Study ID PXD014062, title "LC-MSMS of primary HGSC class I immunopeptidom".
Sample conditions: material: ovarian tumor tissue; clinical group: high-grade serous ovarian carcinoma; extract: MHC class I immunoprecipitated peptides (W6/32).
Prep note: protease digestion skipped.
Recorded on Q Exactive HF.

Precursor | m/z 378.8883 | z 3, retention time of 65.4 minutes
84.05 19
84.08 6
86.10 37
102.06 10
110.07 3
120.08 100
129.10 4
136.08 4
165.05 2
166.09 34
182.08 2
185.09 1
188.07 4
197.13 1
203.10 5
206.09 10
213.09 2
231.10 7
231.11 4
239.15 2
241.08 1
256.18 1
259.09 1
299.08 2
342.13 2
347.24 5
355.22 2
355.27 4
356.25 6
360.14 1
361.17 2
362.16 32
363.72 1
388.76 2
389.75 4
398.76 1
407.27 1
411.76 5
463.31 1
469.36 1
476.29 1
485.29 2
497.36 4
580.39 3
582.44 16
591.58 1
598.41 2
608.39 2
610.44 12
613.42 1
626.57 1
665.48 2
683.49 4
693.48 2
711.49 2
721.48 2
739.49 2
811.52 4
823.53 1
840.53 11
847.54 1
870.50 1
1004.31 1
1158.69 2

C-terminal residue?
Phenylalanine, symbol F.

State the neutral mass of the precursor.
Neutral mass = 3 × (m/z − 1.00728) = 1133.643 Da.

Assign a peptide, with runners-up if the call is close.
VRKLITEEF
Match confidence: 99%

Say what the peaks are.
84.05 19 immonium E-H2O
84.08 6 immonium K-NH3
86.10 37 immonium L/I
102.06 10 immonium E
110.07 3 ?
120.08 100 immonium F
129.10 4 ?
136.08 4 ?
165.05 2 ?
166.09 34 y1+
182.08 2 ?
185.09 1 ?
188.07 4 ?
197.13 1 ?
203.10 5 int TE-CO
206.09 10 ?
213.09 2 int TE-H2O
231.10 7 int TE
231.11 4 ?
239.15 2 b2-NH3+
241.08 1 int EE-H2O
256.18 1 b2+
259.09 1 int EE
299.08 2 ?
342.13 2 int TEE-H2O
347.24 5 b6-H2O++
355.22 2 ?
355.27 4 int KLI
356.25 6 b6++
360.14 1 int TEE
361.17 2 ?
362.16 32 ?
363.72 1 ?
388.76 2 ?
389.75 4 ?
398.76 1 ?
407.27 1 ?
411.76 5 b7-H2O++
463.31 1 ?
469.36 1 a4+
476.29 1 b8-H2O++
485.29 2 b8++
497.36 4 b4+
580.39 3 ?
582.44 16 a5+
591.58 1 ?
598.41 2 ?
608.39 2 ?
610.44 12 b5+
613.42 1 ?
626.57 1 ?
665.48 2 ?
683.49 4 a6+
693.48 2 b6-H2O+
711.49 2 b6+
721.48 2 ?
739.49 2 ?
811.52 4 ?
823.53 1 ?
840.53 11 b7+
847.54 1 ?
870.50 1 ?
1004.31 1 ?
1158.69 2 ?